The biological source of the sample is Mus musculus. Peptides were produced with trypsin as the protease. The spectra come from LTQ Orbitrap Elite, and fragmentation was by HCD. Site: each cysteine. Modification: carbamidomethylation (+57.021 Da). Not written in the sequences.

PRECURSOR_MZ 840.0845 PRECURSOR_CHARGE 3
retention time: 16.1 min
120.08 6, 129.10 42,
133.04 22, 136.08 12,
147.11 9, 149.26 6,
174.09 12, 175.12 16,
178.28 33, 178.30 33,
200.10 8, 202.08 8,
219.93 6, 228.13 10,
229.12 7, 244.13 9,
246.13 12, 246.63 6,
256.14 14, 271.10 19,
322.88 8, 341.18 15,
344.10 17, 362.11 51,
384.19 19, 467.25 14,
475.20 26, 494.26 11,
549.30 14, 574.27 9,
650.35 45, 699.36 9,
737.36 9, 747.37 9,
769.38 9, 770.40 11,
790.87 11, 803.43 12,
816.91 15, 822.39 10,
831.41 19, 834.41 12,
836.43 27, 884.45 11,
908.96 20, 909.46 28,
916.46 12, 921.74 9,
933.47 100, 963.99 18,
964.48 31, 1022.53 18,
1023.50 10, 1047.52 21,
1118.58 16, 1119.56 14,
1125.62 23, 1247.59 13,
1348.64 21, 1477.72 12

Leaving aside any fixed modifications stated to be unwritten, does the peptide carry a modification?
No, nothing to report.

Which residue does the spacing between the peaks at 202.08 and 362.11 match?
For a gap of 160.03, the match is cysteine (C) with carbamidomethylation, with residue mass 160.03.

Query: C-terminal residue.
It is arginine (R).

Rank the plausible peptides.
NSCLVQPDKKTEANPWTSSLSR
Est. probability: 99%
Competing matches: -

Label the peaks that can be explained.
933.47 = y8 | 362.11 = b3 | 650.35 = y6 | 964.48 = y17-NH3^2 | 909.46 = y16^2+i | 836.43 = y7 | 475.20 = b4 | 133.04 = imm C(cam) | 1047.52 = y9 | 1348.64 = y12 | 908.96 = y16^2 | 1022.53 = y18^2 | 963.99 = y17-H2O^2 | 344.10 = b3-H2O | 175.12 = y1 | 341.18 = internal-PDK | 549.30 = y5 | 1247.59 = y11 | 174.09 = a2 | 916.46 = y8-NH3 | 834.41 = precursor-NH3^3 | 228.13 = internal-VQ | 574.27 = b5 | 699.36 = internal-PDKKTE | 244.13 = internal-DK | 202.08 = b2

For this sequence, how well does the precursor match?
With a calculated m/z of 840.0833, the error comes to +1.4 ppm.

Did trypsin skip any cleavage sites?
2, located after K9 and K10.

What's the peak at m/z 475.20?
The peak at m/z 475.20 is assigned to b4, which represents the first 4 residues (NSCL), charge 1+.

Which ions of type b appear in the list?
b2, b3, b4 and b5.